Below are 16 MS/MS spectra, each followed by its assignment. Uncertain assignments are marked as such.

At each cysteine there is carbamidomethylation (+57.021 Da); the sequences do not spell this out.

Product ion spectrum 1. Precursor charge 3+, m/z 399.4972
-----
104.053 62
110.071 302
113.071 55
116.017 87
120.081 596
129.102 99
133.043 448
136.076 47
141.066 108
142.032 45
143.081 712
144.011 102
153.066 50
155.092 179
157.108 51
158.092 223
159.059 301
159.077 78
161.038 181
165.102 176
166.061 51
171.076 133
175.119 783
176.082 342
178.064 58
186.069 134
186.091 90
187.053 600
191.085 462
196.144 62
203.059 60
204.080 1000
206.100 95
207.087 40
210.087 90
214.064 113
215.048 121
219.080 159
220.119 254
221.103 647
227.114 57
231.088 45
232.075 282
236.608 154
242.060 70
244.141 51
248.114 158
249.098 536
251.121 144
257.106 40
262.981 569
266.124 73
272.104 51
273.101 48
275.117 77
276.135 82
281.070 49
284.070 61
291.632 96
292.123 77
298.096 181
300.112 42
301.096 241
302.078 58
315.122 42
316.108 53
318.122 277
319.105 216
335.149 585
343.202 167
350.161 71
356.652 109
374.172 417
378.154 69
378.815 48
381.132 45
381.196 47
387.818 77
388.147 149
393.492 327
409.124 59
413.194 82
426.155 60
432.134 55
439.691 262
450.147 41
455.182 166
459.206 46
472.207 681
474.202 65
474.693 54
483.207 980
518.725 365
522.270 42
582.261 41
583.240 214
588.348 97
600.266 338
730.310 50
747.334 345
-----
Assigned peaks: nothing assigned
Best candidate: unknown
Neutral mass: 1195.470 Da

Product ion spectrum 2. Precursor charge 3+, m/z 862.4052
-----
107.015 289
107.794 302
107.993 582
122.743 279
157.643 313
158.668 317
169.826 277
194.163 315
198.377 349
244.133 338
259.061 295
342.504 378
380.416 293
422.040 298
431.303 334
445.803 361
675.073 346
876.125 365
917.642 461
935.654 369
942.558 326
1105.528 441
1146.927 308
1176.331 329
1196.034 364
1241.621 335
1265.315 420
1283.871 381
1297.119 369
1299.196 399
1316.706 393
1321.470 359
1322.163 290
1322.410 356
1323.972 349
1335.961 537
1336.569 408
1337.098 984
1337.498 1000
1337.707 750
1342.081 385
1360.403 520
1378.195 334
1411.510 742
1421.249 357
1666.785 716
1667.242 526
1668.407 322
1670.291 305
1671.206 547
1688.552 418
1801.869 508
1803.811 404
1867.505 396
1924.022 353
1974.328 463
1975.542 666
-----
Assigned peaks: nothing assigned
Best candidate: unknown
Neutral mass: 2584.194 Da

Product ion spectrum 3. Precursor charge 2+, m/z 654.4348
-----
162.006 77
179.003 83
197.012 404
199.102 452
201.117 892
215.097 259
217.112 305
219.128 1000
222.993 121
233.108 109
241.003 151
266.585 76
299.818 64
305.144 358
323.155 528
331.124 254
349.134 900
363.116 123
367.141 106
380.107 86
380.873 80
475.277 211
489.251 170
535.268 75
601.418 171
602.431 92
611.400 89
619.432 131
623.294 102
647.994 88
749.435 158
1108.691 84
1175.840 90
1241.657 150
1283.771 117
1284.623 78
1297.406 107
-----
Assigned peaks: nothing assigned
Best candidate: unassigned
Neutral mass: 1306.855 Da

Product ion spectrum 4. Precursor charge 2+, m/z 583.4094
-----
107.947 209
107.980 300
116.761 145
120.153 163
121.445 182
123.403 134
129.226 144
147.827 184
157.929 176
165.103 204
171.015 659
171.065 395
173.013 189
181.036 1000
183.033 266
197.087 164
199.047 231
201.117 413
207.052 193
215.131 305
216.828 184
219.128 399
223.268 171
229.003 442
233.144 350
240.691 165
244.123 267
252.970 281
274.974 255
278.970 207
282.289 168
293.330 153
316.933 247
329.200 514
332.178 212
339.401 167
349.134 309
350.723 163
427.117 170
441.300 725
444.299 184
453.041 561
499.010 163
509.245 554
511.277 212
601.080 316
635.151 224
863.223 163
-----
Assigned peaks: nothing assigned
Best candidate: unassigned
Neutral mass: 1164.804 Da

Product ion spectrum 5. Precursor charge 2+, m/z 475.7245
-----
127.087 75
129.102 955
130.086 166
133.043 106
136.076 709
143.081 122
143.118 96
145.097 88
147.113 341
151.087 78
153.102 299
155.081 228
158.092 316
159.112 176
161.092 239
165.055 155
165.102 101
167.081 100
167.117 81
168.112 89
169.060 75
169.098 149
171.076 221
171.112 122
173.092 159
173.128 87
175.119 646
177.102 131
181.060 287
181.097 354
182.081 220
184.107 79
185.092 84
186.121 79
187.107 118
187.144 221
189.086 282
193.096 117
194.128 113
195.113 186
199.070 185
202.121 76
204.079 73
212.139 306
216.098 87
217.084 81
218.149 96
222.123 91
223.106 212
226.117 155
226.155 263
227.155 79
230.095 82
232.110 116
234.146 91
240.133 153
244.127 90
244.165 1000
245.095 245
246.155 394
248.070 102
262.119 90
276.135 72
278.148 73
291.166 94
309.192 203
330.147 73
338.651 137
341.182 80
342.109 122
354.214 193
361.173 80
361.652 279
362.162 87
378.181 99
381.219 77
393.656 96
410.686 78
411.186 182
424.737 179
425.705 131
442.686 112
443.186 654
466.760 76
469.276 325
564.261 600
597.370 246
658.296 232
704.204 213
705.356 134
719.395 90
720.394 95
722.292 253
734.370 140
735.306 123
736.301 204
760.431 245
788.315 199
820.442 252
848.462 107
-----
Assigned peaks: {"y1 +K": 147.113, "y2 +S": 234.146, "y3 +G": 291.166, "y6 +GSE": 564.261, "y8 +GL": 734.370, "b2 +ES": 217.084, "y1-H2O": 129.102, "y1-NH3": 130.086, "b2-H2O": 199.070, "a2": 189.086}
Best candidate: ESGLGSEGSK
Reliability: moderate, 70%
Neutral mass: 949.434 Da

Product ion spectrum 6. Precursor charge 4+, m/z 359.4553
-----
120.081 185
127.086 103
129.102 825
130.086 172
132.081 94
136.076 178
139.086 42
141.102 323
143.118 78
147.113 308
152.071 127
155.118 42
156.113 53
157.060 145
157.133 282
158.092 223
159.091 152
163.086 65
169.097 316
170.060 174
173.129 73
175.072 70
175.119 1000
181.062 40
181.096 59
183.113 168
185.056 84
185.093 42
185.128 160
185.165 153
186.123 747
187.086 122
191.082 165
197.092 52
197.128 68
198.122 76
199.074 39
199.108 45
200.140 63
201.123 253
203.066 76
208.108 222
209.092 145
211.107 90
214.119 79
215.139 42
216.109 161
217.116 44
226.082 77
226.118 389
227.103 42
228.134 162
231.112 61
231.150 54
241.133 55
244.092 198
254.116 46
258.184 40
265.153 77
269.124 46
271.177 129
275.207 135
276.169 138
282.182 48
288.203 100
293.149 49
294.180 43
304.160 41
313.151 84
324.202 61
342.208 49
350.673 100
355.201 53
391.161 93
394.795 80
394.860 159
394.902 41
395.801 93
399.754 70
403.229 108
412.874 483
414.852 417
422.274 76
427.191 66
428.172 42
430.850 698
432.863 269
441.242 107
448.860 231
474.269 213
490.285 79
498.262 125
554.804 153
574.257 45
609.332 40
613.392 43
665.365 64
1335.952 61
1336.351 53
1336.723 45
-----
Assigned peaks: {"y1 +K": 147.113, "y2 +K": 275.207, "y3 +F": 422.274, "y5 +NE": 665.365, "y6+++ +K": 265.153, "y8++ +SD": 498.262, "y9++ +I": 554.804, "y10+++ +V": 403.229, "y11+++ +N": 441.242, "b2 +IN": 228.134, "y1-H2O": 129.102, "y1-NH3": 130.086, "y2-NH3": 258.184, "b2-NH3": 211.107, "a2": 200.140, "precursor-NH3++++": 355.201, "imm(F)": 120.081}
Best candidate: INVISDKNEFKK
Reliability: strong, 90%
Chemical formula: C64H107N17O20
Neutral mass: 1433.792 Da

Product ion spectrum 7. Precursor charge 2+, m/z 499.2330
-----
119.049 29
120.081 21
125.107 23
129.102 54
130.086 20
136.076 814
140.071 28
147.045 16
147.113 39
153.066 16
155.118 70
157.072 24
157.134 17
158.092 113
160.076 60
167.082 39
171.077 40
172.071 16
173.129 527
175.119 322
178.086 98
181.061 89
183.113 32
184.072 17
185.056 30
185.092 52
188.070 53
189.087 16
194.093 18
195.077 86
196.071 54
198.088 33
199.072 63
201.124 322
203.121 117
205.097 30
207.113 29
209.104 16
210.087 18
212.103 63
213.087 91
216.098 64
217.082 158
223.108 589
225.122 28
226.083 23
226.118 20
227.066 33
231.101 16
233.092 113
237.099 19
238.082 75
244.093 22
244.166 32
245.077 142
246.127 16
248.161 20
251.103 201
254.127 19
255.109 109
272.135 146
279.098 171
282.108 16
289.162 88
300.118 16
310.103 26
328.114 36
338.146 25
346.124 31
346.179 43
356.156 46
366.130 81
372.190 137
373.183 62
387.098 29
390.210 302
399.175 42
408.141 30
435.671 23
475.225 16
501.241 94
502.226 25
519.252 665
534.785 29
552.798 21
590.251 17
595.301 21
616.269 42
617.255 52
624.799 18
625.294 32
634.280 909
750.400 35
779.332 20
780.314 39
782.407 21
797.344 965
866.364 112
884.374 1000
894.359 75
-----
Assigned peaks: {"y1 +R": 175.119, "y2 +N": 289.162, "y3 +T": 390.210, "y4 +E": 519.252, "y5 +D": 634.280, "y6 +Y": 797.344, "y6++": 399.175, "y7 +S": 884.374, "b2 +LS": 201.124, "y1-NH3": 158.092, "y2-NH3": 272.135, "y3-NH3": 373.183, "y4-H2O": 501.241, "y4-NH3": 502.226, "y5-H2O": 616.269, "y5-NH3": 617.255, "y6-H2O": 779.332, "y6-NH3": 780.314, "y7-H2O": 866.364, "b2-H2O": 183.113, "b3-H2O": 346.179, "b5-H2O": 590.251, "a2": 173.129, "internal TN-H2O": 198.088, "internal TN": 216.098, "internal DE-CO": 217.082, "internal SY-CO": 223.108, "internal DE-H2O": 227.066, "internal SY-H2O": 233.092, "internal DE": 245.077, "internal SY": 251.103, "internal YD": 279.098, "internal DET-H2O": 328.114, "internal DET": 346.124, "internal SYD": 366.130, "internal YDE": 408.141, "imm(Y)": 136.076}
Best candidate: LSYDETNR
Reliability: very strong, 99%
Chemical formula: C41H64N12O17
Neutral mass: 996.451 Da

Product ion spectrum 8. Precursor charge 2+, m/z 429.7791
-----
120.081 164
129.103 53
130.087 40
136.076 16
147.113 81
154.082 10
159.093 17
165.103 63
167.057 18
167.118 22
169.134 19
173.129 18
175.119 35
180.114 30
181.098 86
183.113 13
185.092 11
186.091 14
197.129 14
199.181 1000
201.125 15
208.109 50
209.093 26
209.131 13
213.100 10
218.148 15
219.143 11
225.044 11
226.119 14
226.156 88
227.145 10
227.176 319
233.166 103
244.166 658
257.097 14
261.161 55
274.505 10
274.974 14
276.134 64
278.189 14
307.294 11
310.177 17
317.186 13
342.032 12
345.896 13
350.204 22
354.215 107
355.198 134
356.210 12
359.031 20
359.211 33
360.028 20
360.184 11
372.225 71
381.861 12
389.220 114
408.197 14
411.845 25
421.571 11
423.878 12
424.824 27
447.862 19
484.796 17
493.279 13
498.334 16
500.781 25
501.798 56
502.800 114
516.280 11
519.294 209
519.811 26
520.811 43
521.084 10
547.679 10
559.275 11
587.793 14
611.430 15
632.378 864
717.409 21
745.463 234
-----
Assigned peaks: {"y1 +K": 147.113, "y2 +P": 244.166, "y3 +Q": 372.225, "y4 +F": 519.294, "y5 +L": 632.378, "y6 +I": 745.463, "b2 +II": 227.176, "y1-H2O": 129.103, "y1-NH3": 130.087, "y2-H2O": 226.156, "y3-H2O": 354.215, "y3-NH3": 355.198, "a2": 199.181, "internal QP": 226.119, "internal LF-CO": 233.166, "internal LF": 261.161, "internal FQ": 276.134, "internal LFQ": 389.220, "imm(F)": 120.081}
Best candidate: IILFQPK
Reliability: strong, 95%
Chemical formula: C43H71N9O9
Neutral mass: 857.544 Da

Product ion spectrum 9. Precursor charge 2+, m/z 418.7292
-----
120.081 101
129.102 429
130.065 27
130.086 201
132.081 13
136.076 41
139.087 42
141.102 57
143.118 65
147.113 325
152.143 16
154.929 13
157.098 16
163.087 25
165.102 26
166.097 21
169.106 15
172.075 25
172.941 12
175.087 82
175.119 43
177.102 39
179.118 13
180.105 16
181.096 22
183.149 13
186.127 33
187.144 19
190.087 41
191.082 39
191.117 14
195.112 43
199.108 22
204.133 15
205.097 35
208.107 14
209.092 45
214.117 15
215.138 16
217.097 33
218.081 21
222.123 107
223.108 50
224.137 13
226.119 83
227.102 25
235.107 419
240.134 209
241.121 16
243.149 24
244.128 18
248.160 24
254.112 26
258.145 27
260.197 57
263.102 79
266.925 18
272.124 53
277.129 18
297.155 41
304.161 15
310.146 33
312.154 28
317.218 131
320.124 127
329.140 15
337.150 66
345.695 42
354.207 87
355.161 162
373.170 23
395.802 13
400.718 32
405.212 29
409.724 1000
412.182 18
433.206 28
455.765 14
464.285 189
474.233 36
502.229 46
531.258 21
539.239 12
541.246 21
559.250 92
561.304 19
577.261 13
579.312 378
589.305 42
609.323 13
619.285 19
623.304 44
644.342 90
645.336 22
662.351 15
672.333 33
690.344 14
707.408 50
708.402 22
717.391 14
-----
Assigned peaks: {"y1 +K": 147.113, "y2 +I": 260.197, "y3 +G": 317.218, "y4 +F": 464.285, "y5 +D": 579.312, "y6 +K": 707.408, "y6++": 354.207, "b2 +EK": 258.145, "b3 +D": 373.170, "b5 +FG": 577.261, "b6 +I": 690.344, "y1-H2O": 129.102, "y1-NH3": 130.086, "y4-NH3++": 224.137, "y5-H2O": 561.304, "y6-NH3++": 345.695, "b2-H2O": 240.134, "b2-NH3": 241.121, "b3-H2O": 355.161, "b4-H2O": 502.229, "b5-H2O": 559.250, "b6-H2O": 672.333, "a6": 662.351, "precursor-H2O++": 409.724, "internal FG-CO": 177.102, "internal FG": 205.097, "internal DF-CO": 235.107, "internal KD": 244.128, "internal DF": 263.102, "internal DFG": 320.124, "internal DFGI": 433.206, "imm(F)": 120.081}
Best candidate: EKDFGIK
Reliability: strong, 90%
Chemical formula: C38H61N9O12
Neutral mass: 835.444 Da

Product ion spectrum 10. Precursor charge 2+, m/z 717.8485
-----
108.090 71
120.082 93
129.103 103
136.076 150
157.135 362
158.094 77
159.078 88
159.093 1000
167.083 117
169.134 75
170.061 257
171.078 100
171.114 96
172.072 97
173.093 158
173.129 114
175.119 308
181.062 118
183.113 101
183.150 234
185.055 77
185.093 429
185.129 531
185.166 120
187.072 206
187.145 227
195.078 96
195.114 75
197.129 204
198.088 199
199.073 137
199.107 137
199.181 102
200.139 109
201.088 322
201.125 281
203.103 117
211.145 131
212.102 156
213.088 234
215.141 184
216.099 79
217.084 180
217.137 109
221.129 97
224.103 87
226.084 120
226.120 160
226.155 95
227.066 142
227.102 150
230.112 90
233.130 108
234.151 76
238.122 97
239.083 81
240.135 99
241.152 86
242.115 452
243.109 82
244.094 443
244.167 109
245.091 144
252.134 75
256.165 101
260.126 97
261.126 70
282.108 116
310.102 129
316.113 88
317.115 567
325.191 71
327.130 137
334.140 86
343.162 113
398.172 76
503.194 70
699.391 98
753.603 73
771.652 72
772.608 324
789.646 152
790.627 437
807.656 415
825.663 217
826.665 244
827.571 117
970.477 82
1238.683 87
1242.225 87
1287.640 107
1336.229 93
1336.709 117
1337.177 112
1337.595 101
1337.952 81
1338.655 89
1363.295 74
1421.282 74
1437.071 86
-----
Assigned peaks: nothing assigned
Best candidate: not identified
Neutral mass: 1433.682 Da

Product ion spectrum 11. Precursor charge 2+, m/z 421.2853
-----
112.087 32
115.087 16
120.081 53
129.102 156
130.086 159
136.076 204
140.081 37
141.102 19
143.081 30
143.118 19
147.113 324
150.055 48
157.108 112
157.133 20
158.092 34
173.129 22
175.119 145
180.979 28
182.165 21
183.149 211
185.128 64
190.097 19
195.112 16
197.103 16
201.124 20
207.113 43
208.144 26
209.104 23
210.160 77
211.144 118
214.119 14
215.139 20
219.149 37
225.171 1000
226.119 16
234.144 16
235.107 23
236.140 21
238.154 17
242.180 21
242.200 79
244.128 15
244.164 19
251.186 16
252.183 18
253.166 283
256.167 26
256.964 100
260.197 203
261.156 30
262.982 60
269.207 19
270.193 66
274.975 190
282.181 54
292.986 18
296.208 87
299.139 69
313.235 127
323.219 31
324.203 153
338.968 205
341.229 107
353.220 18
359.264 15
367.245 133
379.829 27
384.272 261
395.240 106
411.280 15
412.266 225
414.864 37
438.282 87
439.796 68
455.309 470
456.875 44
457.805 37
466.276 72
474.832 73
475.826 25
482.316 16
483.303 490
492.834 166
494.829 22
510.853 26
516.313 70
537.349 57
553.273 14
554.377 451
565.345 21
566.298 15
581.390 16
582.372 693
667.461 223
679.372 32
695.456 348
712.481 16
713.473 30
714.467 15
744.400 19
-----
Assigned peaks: {"y1 +K": 147.113, "y2 +L": 260.197, "y3 +V": 359.264, "b2 +RL": 270.193, "b3 +A": 341.229, "b4 +A": 412.266, "b5 +A": 483.303, "b6 +V": 582.372, "b7 +L": 695.456, "y1-H2O": 129.102, "y1-NH3": 130.086, "b2-H2O": 252.183, "b2-NH3": 253.166, "b3-H2O": 323.219, "b3-NH3": 324.203, "b4-NH3": 395.240, "b5-NH3": 466.276, "b6-NH3": 565.345, "a2": 242.200, "a3": 313.235, "a4": 384.272, "a5": 455.309, "a6": 554.377, "a7": 667.461, "internal AAA": 214.119, "internal LAA": 256.167, "imm(R-NH3)": 112.087}
Best candidate: RLAAAVLK
Reliability: strong, 90%
Chemical formula: C38H72N12O9
Neutral mass: 840.556 Da

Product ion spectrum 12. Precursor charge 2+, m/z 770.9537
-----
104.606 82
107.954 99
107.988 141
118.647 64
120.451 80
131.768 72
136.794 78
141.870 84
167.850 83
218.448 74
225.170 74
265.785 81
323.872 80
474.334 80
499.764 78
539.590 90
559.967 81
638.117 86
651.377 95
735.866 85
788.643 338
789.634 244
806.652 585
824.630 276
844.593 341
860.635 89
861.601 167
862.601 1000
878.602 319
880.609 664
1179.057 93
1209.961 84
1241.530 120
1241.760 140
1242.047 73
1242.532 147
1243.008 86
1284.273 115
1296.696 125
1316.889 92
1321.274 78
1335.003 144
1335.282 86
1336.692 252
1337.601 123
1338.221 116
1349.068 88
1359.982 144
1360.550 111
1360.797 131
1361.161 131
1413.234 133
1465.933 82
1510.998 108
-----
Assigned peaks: nothing assigned
Best candidate: not identified
Neutral mass: 1539.893 Da

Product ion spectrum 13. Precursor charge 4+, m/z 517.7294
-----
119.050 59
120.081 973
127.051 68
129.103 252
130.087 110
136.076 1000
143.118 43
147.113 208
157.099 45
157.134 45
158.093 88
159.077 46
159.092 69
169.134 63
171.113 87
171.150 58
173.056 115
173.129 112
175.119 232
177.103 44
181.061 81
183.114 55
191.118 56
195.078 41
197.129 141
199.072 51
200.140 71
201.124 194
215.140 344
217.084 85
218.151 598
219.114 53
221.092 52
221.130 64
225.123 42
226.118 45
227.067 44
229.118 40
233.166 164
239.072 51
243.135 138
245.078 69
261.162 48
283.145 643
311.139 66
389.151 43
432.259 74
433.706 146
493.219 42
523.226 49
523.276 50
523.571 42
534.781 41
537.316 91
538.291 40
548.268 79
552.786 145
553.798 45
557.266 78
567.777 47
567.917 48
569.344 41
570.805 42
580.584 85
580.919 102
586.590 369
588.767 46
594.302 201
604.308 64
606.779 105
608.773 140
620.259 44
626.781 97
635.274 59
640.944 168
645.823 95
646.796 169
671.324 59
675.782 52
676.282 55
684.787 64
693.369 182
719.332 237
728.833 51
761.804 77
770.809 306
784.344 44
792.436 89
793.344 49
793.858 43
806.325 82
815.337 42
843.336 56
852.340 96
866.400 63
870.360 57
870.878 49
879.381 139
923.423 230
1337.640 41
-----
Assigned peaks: nothing assigned
Best candidate: not identified
Neutral mass: 2066.888 Da

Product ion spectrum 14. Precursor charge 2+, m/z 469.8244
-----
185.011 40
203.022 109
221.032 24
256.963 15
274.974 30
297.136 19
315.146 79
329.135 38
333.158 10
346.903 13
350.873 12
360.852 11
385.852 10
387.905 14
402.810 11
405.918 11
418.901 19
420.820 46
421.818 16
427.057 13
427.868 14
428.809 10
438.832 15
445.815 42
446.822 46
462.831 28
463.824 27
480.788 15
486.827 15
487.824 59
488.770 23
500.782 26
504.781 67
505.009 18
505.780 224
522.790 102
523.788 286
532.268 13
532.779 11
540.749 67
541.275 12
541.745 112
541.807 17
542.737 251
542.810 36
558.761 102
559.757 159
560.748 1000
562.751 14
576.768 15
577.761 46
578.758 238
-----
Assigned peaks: nothing assigned
Best candidate: not identified
Neutral mass: 937.634 Da

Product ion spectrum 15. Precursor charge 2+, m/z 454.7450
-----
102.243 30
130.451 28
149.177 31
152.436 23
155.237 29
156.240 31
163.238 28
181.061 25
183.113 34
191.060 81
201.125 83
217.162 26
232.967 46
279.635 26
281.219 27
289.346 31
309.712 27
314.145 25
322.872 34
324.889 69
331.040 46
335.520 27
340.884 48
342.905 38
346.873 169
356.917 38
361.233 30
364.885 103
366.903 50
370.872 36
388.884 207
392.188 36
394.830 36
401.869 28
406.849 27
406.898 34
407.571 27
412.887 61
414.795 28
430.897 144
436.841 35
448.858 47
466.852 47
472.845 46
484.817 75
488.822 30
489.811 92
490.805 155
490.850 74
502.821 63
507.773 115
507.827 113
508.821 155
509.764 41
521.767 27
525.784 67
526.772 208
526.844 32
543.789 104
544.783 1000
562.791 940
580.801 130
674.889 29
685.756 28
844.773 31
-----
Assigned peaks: nothing assigned
Best candidate: no confident match
Neutral mass: 907.475 Da

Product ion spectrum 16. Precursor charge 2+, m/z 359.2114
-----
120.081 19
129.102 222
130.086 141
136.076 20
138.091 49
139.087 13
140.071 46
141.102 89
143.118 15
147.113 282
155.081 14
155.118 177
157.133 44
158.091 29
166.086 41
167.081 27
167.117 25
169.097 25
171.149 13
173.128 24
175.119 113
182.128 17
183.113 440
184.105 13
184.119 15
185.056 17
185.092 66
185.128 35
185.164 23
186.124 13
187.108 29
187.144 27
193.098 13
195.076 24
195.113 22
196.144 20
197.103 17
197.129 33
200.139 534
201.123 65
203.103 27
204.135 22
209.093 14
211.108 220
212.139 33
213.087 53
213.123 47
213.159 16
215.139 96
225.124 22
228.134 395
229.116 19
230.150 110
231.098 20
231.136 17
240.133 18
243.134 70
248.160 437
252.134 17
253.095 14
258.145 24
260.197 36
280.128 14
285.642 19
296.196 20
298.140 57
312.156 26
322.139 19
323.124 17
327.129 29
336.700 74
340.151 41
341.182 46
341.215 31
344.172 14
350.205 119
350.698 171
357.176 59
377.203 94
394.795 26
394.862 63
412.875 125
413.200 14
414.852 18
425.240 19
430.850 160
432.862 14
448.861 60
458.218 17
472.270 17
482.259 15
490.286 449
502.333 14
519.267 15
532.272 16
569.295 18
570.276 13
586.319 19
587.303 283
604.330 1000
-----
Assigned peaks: nothing assigned
Best candidate: unidentified
Neutral mass: 716.408 Da

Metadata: Taxon: Mytilus galloprovincialis. Peptides were produced with trypsin as the protease. Instrument: LTQ Orbitrap Velos.